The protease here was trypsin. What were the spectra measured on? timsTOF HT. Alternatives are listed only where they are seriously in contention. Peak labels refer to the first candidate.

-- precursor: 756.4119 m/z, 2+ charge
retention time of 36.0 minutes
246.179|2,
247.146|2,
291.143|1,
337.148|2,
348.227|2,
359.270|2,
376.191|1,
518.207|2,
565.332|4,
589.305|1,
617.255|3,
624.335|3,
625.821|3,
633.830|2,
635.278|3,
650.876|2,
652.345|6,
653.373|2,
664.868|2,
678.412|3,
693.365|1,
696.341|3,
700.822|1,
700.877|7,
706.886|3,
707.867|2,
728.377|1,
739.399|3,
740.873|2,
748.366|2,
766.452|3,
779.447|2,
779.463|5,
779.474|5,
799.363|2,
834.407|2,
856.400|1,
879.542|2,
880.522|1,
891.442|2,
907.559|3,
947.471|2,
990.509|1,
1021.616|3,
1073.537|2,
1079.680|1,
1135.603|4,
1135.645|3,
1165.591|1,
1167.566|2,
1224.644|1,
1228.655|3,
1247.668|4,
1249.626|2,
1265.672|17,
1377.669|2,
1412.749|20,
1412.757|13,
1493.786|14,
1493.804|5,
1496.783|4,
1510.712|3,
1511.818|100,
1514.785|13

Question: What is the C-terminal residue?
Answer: Lysine, i.e. K.

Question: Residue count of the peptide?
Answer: Residue count: 13.

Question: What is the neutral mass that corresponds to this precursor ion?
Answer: Using (m/z − 1.00728) × 2, the mass is 1510.809 Da.

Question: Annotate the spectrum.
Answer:
- 246.179: y(2) +VK
- 565.332: y(5) +AFT
- 678.412: y(6) +L
- 779.463: y(7) +T
- 907.559: y(8) +K
- 1021.616: y(9) +N
- 1265.672: y(11) +ED
- 1412.749: y(12) +F
- 706.886: y(12)++
- 247.146: b(2) +VF
- 376.191: b(3) +E
- 834.407: b(7)
- 947.471: b(8) +L
- 1165.591: b(10) +AF
- 633.830: b(11)++ +T
- 1247.668: y(11)-H2O
- 624.335: y(11)-H2O++
- 1249.626: b(11)-NH3
- 1511.818: p

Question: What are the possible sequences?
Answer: VFEDNKTLAFTVK
Estimated probability: 99%
Runners-up: -

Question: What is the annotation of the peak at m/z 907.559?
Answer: The ion y(8) gives the peak at m/z 907.559; it corresponds to the last 8 residues (KTLAFTVK), charge 1+.

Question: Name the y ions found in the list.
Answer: y2, y5, y6, y7, y8, y9, y11 and y12.

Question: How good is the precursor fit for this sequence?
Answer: The calculated value is m/z 756.4088, and the resulting error is +4.0 ppm.

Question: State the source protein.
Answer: S9 family peptidase (D1632_05005, A0A3M7LE73), residues 139 to 151.